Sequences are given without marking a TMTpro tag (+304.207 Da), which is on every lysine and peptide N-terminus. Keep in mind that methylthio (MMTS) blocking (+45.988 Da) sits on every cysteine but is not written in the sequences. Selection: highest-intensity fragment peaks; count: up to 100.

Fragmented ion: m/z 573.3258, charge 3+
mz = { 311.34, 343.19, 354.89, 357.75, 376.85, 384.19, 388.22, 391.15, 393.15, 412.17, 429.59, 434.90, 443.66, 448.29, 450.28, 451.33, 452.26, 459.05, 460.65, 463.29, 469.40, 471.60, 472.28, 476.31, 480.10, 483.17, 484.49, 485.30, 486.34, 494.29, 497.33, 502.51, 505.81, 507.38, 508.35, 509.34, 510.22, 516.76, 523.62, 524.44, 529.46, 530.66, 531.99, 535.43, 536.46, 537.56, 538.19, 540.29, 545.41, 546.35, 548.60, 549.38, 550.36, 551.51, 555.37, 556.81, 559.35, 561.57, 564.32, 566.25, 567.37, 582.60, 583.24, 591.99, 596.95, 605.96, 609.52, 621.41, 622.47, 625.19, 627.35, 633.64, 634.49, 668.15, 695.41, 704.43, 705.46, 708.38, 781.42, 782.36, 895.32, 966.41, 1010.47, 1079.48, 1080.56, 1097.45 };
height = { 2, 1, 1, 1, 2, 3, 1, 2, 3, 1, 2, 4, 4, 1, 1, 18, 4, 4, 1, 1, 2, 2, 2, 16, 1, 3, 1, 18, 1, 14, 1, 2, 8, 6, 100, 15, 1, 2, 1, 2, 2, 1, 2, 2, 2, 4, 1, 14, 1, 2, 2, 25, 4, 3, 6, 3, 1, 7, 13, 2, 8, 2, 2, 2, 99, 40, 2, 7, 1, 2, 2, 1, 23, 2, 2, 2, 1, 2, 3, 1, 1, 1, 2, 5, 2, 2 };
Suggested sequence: FTDINDSLGK
Assignment confidence: 99%
Other candidates: none in contention
Mods: only the fixed ones
Monoisotopic mass: 1716.9543 Da
Precursor error: +0.7 ppm
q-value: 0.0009
Source protein: WW domain-containing oxidoreductase (WWOX, Q9NZC7)
Measured neutral mass: 1716.956 Da
Residues the ladder does not order: F1-I4, N5-D6
Ions assigned:
mz,ion
508.35,y2
596.95,b8-H2O^2+
605.96,b8^2+
549.38,b7^2+
451.33,y1
509.34,y2 M+1
540.29,b7-H2O^2+
567.37,precursor-H2O^3+
505.81,b6^2+
621.41,y3
1079.48,b7-H2O
781.42,b4
622.47,y3 M+1
782.36,b4 M+1

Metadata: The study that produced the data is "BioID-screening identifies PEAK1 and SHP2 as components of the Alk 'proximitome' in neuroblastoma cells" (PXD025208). Species: Homo sapiens. Sample details: strain: neuroblastoma cell line expressing inducible ALK-BirA*; material: cells; extract: streptavidin pull-down of biotinylated proteins. Cleaved with trypsin. Instrument used: Orbitrap Fusion Lumos. Fragmentation used: CID. The fragment scans are low resolution (about ±0.5 m/z).